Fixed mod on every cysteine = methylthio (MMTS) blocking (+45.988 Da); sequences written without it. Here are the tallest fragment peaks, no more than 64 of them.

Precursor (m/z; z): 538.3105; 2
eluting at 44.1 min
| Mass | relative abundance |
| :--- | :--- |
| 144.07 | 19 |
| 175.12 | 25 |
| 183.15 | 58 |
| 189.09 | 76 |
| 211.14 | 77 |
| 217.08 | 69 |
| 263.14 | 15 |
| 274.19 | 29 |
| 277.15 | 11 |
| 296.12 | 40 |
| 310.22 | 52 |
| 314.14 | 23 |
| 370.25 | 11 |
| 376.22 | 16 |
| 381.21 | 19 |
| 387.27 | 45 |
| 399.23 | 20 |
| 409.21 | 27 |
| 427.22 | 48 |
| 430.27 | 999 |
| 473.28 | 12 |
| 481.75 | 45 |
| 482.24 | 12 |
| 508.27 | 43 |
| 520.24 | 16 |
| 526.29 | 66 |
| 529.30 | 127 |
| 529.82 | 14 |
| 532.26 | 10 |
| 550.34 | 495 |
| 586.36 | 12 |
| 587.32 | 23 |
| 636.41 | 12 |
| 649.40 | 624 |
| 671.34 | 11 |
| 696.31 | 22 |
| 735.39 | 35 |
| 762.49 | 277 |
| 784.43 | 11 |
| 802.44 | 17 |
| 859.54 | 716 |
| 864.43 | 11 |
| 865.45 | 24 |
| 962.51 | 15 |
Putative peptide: DTPLVYLVR
Confidence in the match: 99%
PTMs: none
Elemental formula: C50H82N12O14
Theoretical neutral mass: 1074.6073 Da
Precursor error: -0.8 ppm
Cleavages seen: 7 of 8
Protein: Post-transcriptional regulator MKT1L (MKT1L, Q38C92)
Species: Trypanosoma brucei
Precursor neutral mass: 1074.606 Da
What each peak is: 430.27 y7++; 859.54 y7; 649.40 y5; 550.34 y4; 762.49 y6; 529.30 parent-H2O++; 211.14 int PL; 189.09 a2; 217.08 b2; 526.29 b5; 183.15 int PL-CO; 310.22 int PLV; 427.22 b4; 387.27 y3; 508.27 b5-H2O; 296.12 b3-H2O; 274.19 y2; 409.21 b4-H2O; 175.12 y1; 314.14 b3; 399.23 a4; 802.44 b7; 376.22 int LVY; 263.14 int VY; 473.28 int PLVY; 586.36 int PLVYL; 671.34 b6-H2O; 370.25 y3-NH3; 784.43 b7-H2O; 277.15 int YL

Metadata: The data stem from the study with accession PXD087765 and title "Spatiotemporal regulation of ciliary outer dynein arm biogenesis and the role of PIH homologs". The sample material stems from Trypanosoma brucei. YFP-IC1 captured on GFP-Trap beads (BioID2 baits on streptavidin beads); on-bead TCEP reduction, MMTS alkylation, overnight trypsin digestion, desalting; LC-MS/MS on TripleTOF 5600. Sample details: genotype: PIH1D1 RNAi knockdown. The peptides result from digestion with trypsin. Analysis was carried out on TripleTOF 5600.